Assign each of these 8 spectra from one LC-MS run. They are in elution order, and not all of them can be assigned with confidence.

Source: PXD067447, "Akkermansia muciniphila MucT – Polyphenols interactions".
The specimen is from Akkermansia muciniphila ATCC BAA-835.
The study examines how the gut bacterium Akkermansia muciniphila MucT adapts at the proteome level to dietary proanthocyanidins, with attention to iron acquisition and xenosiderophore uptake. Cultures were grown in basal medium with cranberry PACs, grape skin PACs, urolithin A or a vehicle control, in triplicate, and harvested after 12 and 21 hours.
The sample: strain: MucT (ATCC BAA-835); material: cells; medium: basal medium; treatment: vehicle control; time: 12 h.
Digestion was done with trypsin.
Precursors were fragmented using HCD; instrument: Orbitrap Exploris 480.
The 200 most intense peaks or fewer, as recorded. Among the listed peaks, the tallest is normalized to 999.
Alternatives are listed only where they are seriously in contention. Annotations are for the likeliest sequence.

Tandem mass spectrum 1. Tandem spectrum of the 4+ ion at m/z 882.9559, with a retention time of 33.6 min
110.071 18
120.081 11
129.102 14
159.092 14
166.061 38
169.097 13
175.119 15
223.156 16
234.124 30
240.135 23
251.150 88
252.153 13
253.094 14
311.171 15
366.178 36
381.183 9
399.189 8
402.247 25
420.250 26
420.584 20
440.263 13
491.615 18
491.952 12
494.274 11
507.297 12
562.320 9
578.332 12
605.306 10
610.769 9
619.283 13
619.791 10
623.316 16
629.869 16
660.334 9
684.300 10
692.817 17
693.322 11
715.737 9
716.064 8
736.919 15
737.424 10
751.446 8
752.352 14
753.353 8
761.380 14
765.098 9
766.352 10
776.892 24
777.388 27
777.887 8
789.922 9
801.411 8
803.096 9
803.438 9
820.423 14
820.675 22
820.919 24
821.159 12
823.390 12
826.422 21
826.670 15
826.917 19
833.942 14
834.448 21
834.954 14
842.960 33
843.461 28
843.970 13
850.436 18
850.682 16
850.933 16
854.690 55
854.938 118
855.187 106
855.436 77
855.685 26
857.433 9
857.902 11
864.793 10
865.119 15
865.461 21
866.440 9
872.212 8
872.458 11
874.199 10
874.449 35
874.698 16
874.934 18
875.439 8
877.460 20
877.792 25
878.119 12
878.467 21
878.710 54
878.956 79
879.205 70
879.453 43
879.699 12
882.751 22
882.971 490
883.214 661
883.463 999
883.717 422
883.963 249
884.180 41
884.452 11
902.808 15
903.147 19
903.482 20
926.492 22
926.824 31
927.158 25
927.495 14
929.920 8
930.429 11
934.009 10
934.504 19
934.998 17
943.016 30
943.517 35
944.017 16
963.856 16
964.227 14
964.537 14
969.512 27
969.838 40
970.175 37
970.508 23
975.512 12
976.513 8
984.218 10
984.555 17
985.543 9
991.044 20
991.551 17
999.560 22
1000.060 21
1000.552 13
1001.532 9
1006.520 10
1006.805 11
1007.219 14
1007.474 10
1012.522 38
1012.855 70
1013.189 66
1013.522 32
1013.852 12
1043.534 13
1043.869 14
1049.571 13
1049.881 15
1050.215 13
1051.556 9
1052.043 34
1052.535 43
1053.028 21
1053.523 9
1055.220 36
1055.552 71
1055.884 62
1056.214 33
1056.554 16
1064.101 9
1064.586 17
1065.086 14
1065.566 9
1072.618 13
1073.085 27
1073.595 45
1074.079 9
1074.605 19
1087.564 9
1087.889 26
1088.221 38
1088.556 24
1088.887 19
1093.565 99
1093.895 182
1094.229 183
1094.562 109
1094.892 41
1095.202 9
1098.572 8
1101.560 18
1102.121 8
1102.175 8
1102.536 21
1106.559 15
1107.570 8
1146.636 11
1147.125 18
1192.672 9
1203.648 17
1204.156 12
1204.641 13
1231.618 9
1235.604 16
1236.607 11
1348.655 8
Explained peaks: no assignments
Sequences that fit: no peptide assigned

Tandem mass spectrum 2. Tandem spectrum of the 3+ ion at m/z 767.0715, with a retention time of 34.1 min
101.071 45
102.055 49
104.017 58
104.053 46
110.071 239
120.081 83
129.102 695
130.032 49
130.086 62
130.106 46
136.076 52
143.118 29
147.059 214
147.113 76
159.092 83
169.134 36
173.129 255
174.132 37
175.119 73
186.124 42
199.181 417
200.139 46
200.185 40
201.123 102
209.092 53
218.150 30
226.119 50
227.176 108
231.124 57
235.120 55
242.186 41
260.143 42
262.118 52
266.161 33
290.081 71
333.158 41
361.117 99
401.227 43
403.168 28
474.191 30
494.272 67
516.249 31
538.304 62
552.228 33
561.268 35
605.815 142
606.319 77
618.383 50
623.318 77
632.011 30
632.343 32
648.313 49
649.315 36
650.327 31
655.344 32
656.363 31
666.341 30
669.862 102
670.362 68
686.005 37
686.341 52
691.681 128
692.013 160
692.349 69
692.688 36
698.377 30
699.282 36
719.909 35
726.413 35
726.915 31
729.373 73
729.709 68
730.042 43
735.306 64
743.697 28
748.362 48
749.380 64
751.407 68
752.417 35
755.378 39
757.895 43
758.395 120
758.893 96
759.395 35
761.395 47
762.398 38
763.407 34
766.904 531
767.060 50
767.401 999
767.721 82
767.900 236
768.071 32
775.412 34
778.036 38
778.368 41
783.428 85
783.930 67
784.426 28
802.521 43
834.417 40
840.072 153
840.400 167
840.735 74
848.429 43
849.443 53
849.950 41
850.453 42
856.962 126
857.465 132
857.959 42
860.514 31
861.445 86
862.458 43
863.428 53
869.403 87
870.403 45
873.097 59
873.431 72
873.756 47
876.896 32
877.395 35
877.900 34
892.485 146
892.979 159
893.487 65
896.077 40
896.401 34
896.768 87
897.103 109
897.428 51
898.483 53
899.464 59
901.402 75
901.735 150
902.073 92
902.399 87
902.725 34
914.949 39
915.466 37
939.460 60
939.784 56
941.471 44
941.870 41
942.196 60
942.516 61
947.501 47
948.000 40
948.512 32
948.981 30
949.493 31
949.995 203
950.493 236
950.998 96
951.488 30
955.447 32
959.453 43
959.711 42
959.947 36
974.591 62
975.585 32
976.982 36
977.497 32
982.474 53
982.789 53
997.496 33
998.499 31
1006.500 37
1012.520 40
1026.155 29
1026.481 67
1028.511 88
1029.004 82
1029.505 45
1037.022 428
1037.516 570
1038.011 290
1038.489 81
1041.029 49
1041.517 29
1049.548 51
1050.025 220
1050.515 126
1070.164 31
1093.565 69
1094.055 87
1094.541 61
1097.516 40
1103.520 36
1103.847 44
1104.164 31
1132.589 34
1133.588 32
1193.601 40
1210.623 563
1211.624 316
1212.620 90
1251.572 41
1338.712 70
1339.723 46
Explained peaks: no assignments
Sequences that fit: no reliable match

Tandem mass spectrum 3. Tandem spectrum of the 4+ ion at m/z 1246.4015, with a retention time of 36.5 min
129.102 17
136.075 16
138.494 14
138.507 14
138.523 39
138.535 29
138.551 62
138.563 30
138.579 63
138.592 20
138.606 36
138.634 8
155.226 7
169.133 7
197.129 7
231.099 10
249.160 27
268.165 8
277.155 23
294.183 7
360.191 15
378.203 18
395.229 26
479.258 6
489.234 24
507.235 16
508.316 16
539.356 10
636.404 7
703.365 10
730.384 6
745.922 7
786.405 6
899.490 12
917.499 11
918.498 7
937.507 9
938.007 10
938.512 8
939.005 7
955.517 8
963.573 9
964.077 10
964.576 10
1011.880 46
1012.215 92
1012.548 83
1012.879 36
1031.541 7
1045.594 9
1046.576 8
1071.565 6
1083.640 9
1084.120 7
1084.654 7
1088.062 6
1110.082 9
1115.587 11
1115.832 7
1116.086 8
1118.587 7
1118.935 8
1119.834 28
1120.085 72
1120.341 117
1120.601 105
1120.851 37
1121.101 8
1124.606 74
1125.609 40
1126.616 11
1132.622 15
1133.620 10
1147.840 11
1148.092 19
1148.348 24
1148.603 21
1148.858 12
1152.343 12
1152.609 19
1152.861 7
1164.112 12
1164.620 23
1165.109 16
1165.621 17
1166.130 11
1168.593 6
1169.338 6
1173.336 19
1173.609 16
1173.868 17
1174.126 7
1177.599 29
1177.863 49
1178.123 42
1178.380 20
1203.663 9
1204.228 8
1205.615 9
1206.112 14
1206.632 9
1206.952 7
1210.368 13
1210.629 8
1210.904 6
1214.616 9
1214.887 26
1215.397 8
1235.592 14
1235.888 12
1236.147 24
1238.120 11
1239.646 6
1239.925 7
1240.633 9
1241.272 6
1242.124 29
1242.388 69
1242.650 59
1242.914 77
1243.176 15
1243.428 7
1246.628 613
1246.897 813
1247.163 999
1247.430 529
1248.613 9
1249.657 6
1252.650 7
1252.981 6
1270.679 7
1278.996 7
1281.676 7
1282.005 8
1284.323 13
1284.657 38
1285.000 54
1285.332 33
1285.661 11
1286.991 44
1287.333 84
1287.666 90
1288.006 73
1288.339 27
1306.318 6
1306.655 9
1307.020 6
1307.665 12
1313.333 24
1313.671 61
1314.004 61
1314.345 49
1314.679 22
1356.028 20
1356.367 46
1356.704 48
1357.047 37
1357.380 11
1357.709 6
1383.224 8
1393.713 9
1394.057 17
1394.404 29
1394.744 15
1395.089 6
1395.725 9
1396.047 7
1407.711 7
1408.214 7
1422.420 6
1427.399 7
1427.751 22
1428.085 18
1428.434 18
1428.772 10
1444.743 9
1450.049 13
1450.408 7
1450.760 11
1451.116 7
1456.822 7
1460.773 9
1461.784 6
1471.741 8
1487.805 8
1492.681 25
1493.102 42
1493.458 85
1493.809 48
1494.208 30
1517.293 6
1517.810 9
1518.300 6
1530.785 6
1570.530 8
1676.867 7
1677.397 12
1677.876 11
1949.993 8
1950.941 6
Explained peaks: no assignments
Sequences that fit: no reliable match

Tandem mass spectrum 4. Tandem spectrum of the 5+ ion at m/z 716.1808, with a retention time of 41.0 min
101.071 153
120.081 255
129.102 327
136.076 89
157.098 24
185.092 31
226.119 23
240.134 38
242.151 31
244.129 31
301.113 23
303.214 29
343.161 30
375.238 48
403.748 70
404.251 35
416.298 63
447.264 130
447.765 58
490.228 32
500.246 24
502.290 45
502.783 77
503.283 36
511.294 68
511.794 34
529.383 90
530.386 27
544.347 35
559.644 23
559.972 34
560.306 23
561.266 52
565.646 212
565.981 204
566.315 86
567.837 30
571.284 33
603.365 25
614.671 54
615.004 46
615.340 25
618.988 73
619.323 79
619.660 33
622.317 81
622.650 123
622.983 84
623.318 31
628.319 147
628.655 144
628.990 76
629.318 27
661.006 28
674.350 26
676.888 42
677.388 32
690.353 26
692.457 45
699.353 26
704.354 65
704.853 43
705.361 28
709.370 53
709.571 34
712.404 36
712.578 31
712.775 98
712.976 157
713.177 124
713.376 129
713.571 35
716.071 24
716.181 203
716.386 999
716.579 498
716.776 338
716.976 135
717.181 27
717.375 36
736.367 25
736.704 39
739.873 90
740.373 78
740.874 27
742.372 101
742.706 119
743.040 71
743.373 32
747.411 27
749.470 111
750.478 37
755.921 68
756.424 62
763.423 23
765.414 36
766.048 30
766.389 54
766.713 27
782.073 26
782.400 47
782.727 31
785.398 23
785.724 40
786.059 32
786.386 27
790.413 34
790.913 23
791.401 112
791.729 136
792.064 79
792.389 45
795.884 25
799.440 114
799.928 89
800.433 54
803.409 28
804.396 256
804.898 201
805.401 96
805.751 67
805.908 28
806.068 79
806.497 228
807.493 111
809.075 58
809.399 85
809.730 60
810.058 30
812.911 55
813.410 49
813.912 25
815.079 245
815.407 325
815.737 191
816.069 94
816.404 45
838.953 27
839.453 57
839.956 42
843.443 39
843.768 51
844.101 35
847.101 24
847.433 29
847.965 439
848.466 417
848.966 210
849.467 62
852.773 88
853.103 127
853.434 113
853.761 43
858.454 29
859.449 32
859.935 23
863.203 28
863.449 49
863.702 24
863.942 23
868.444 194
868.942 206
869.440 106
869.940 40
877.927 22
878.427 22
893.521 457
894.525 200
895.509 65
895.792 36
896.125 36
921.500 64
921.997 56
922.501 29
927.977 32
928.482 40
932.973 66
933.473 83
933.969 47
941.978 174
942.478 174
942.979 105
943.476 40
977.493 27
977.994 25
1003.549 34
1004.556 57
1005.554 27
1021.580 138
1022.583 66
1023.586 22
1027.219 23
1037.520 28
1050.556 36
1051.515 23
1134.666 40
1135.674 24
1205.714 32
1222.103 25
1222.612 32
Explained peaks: no assignments
Sequences that fit: not identified

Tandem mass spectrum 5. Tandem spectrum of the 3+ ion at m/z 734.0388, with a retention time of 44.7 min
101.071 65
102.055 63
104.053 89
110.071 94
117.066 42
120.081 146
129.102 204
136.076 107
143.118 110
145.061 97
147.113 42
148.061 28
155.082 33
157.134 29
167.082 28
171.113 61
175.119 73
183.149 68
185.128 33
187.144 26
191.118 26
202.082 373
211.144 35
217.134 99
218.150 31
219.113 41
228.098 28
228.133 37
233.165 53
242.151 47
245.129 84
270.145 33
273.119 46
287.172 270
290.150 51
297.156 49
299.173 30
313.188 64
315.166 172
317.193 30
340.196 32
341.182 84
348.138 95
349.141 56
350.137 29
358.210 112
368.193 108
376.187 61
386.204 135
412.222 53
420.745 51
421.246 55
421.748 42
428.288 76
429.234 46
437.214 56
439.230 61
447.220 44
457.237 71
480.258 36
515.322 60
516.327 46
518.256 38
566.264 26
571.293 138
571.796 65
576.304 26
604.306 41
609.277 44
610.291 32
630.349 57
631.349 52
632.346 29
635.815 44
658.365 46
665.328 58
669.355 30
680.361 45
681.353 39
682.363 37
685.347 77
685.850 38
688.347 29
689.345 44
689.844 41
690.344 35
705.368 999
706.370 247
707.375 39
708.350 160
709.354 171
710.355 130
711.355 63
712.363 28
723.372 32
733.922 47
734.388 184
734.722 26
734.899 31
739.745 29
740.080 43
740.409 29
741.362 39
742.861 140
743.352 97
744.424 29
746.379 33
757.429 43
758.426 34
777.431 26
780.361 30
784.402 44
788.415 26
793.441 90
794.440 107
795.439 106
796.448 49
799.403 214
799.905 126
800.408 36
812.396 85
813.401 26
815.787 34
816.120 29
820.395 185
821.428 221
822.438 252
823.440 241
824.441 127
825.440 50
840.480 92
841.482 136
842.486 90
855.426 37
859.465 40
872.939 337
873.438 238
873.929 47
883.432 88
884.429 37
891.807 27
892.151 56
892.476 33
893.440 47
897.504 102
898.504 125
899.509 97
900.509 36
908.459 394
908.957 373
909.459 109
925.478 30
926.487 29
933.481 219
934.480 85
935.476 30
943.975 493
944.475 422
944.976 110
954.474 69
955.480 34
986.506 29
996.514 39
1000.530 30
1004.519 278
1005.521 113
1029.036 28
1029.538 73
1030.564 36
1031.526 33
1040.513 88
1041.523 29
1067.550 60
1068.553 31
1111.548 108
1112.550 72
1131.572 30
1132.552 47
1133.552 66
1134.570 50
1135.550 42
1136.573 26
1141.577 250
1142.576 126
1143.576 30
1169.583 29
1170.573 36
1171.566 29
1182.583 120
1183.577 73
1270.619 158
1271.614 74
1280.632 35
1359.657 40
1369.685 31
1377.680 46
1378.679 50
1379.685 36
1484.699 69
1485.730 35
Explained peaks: no assignments
Sequences that fit: no reliable match
Some peaks fit a peptide that may have been co-isolated: GRTMYVIPFCMGPLDSPLAK/3 at m/z 732.71, with y1 147.11, y2 218.15, y4 428.29, y5 515.32, y6 630.35, b6 708.35, y8 840.48, y9 897.50

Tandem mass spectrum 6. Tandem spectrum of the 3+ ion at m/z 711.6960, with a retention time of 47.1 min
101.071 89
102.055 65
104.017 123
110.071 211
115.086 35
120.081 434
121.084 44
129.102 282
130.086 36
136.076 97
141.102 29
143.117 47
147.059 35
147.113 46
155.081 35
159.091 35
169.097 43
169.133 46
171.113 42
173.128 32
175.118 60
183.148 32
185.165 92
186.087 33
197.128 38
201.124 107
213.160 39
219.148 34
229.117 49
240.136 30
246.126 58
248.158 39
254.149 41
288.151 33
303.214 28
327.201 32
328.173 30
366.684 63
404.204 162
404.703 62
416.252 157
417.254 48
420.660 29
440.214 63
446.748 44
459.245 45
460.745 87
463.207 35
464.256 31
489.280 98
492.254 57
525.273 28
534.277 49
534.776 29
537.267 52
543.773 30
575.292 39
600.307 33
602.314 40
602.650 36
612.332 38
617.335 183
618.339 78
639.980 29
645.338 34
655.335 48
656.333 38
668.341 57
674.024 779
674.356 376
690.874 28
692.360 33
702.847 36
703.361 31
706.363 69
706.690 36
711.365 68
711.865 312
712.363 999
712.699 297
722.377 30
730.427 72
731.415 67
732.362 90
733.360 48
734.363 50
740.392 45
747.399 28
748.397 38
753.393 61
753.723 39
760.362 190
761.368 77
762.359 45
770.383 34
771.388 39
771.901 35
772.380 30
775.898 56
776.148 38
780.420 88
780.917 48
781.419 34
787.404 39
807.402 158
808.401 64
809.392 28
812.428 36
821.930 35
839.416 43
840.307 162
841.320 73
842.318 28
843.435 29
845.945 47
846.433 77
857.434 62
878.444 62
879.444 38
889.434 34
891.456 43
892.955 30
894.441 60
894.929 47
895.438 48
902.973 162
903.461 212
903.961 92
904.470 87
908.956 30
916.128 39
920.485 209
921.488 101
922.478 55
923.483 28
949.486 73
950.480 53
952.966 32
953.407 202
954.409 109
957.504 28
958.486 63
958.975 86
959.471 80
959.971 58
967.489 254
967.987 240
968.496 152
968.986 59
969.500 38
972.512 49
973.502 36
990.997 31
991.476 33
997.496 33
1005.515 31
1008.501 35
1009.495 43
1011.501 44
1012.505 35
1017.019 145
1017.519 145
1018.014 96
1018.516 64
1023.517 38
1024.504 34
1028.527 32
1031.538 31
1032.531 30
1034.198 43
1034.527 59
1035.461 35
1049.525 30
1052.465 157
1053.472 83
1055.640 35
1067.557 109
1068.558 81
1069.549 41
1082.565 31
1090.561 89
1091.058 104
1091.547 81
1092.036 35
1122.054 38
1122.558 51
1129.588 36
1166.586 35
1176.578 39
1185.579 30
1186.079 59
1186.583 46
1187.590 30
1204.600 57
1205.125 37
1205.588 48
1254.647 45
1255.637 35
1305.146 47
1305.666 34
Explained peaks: no assignments
Sequences that fit: not identified

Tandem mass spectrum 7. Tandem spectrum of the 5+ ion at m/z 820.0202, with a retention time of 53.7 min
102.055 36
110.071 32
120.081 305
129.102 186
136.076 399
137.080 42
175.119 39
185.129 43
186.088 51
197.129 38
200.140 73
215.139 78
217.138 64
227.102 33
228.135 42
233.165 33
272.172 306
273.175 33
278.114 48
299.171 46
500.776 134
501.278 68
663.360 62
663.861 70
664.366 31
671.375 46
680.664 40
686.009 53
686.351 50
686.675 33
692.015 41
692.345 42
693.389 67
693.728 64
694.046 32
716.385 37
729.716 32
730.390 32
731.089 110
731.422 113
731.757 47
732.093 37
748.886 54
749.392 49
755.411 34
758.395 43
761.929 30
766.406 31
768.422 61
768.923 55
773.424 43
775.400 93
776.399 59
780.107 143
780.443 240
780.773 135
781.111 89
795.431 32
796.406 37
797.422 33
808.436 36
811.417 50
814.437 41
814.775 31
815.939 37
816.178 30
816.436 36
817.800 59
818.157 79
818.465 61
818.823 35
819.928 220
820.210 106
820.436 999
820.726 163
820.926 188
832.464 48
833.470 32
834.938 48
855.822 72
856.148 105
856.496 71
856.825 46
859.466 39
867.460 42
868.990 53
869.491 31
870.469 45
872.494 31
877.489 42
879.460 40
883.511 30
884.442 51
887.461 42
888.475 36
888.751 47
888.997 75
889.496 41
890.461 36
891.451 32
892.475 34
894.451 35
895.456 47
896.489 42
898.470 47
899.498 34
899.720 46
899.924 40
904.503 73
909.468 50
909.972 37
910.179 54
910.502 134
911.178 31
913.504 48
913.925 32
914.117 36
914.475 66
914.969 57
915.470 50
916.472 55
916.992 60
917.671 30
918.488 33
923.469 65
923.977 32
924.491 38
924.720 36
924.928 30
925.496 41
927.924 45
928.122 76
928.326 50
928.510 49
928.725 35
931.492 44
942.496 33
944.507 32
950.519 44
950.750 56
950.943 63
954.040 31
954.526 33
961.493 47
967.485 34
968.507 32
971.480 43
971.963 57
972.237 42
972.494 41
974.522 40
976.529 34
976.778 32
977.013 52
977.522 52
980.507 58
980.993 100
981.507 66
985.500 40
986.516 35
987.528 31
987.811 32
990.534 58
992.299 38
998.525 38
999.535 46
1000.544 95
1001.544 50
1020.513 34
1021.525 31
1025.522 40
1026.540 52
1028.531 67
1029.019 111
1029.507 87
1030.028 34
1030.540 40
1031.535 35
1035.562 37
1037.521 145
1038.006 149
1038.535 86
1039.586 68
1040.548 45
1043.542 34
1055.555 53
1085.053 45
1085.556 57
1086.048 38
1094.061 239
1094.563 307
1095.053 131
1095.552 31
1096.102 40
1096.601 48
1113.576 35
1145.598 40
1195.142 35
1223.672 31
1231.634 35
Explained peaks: no assignments
Sequences that fit: not identified

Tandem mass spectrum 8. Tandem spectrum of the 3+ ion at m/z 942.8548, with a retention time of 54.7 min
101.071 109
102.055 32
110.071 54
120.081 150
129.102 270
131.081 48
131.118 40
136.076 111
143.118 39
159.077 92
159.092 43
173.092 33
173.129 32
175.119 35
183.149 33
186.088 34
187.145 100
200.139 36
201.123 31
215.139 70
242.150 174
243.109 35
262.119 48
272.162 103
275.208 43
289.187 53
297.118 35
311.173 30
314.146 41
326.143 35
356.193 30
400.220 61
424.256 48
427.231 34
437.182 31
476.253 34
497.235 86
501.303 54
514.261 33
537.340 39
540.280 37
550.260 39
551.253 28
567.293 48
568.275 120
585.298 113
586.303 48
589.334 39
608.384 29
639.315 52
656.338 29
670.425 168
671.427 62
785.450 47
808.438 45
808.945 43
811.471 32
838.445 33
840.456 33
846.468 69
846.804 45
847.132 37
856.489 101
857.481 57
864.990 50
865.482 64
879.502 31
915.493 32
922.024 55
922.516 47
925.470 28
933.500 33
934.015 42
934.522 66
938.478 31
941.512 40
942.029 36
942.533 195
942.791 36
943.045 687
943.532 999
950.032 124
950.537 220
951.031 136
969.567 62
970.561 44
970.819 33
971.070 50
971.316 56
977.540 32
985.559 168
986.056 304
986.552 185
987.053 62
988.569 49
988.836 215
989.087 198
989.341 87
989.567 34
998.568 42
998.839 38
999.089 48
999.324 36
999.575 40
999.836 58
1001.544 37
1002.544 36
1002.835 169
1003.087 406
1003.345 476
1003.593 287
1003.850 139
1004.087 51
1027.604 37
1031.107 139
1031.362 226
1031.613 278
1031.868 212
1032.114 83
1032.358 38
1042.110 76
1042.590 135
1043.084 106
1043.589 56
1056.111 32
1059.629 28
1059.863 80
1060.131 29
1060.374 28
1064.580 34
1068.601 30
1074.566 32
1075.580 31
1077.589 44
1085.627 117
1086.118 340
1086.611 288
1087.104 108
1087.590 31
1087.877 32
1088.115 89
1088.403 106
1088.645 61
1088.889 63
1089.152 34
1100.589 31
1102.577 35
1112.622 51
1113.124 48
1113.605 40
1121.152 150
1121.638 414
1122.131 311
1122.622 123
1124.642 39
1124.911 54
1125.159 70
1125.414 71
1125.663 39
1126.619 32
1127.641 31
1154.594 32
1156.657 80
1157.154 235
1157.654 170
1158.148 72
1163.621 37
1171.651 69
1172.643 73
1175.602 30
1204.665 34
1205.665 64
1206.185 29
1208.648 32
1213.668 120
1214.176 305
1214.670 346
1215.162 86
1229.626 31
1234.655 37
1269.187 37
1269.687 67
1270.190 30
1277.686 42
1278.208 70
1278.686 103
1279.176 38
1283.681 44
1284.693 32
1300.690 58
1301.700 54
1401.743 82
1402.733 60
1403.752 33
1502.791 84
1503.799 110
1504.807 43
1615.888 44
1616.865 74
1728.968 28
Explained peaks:
m/z 275.21: y2
m/z 501.30: y4
m/z 857.48: y7
m/z 1172.64: y10
m/z 1503.80: y13
m/z 1616.87: y14
m/z 865.48: y15^2
m/z 922.02: y16^2
m/z 950.54: y17^2
m/z 986.06: y18^2
m/z 1042.59: y19^2
m/z 1086.12: y20^2
m/z 1121.64: y21^2
m/z 1157.15: y22^2
m/z 1214.18: y23^2
m/z 1278.21: y24^2
m/z 159.08: b2
m/z 272.16: b3
m/z 400.22: b4
m/z 514.26: b5
m/z 585.30: b6
m/z 656.34: b7
m/z 1163.62: b23^2
m/z 129.10: y1-18
m/z 242.15: y4-18^2
m/z 840.46: y7-17
m/z 1283.68: y11-18
m/z 856.49: y15-18^2
m/z 977.54: y18-17^2
m/z 1077.59: y20-17^2
m/z 1112.62: y21-18^2
m/z 1205.67: y23-17^2
m/z 1269.19: y24-18^2
m/z 1269.69: y24-17^2
m/z 497.24: b5-17
m/z 567.29: b6-18
m/z 568.28: b6-17
m/z 639.32: b7-17
m/z 838.45: b9-18
m/z 131.08: a2
m/z 314.15: internal QNA
m/z 356.19: internal LQN
m/z 427.23: internal ALQN
m/z 101.07: Imm-Q
m/z 102.06: Imm-E
m/z 143.12: Imm-K(ac)
m/z 586.30: b6 isotope
m/z 951.03: y17^2 isotope
m/z 986.55: y18^2 isotope
m/z 987.05: y18^2 2nd isotope
m/z 1043.08: y19^2 isotope
m/z 1043.59: y19^2 2nd isotope
m/z 1086.61: y20^2 isotope
m/z 1087.10: y20^2 2nd isotope
m/z 1113.12: y21-18^2 isotope
m/z 1122.13: y21^2 isotope
m/z 1157.65: y22^2 isotope
m/z 1158.15: y22^2 2nd isotope
m/z 1214.67: y23^2 isotope
m/z 1215.16: y23^2 2nd isotope
m/z 1270.19: y24-17^2 isotope
m/z 1284.69: y11-18 isotope
m/z 1504.81: y13 isotope
Sequences that fit: {"SALQNAASIAGLLLTTECVIADK[Acetyl]PEKK": 0.85}